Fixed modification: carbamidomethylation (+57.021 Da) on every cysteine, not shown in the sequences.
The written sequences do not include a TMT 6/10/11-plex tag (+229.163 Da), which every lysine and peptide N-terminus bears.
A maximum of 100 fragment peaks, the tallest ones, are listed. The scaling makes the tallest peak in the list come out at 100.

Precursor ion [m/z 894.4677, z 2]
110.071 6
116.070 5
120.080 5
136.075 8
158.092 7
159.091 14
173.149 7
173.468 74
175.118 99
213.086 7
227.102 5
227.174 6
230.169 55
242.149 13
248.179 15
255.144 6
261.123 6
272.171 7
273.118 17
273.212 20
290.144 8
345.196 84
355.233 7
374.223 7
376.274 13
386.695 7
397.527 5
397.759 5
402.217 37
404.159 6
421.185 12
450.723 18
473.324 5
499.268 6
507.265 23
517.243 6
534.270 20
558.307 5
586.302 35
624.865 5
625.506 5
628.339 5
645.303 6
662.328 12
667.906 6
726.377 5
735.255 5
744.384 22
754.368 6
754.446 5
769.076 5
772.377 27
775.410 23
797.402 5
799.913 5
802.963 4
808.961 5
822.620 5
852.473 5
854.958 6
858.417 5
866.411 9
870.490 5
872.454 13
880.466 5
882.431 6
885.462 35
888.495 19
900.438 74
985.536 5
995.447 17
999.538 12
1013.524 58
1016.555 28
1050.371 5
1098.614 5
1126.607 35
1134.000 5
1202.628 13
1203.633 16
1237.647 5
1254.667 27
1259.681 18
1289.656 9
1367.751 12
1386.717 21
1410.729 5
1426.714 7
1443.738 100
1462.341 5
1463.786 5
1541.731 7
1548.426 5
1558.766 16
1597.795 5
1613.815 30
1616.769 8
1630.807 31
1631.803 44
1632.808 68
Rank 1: DGPSWQLLQLMDR
Conf.: 0.99
Formula: C76[13C]4H127N20[15N]O23S | Monoisotopic mass: 1786.9239 Da | Share of listed intensity explained: 63% | Neutral mass: 1786.921 Da
Fragment annotation: [(158.092, "y1-NH3"), (159.091, "immonium W"), (175.118, "y1"), (227.174, "int(LL)"), (230.169, "cleaved tag"), (242.149, "int(QL)"), (273.118, "y2-NH3"), (290.144, "y2"), (345.196, "b1"), (355.233, "int(QLL)"), (374.223, "a2"), (402.217, "b2"), (404.159, "y3-NH3"), (421.185, "y3"), (499.268, "b3"), (517.243, "y4-NH3"), (534.270, "y4"), (558.307, "a4"), (586.302, "b4"), (645.303, "y5-NH3"), (662.328, "y5"), (744.384, "a5"), (754.368, "b5-H2O"), (772.377, "b5"), (775.410, "y6"), (870.490, "y7-H2O"), (882.431, "b6-H2O"), (885.462, "precursor-H2O++"), (888.495, "y7"), (900.438, "b6"), (1013.524, "b7"), (1016.555, "y8"), (1098.614, "a8"), (1126.607, "b8"), (1202.628, "y9"), (1203.633, "y9 isotope"), (1237.647, "b9-NH3"), (1254.667, "b9"), (1289.656, "y10"), (1367.751, "b10"), (1386.717, "y11"), (1426.714, "y12-NH3"), (1443.738, "y12"), (1613.815, "b12")]

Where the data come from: This one is from Thermochaetoides thermophila. Sample details: strain: CGMCC 3.17990; material: mycelium; medium: CCM medium; time: 3 days growth; temperature: 30, 50 and 55 °C mixed in one TMT set; fraction: 9. Digestion of the proteins employed trypsin. MS instrument: Q Exactive Plus | fragmentation: HCD.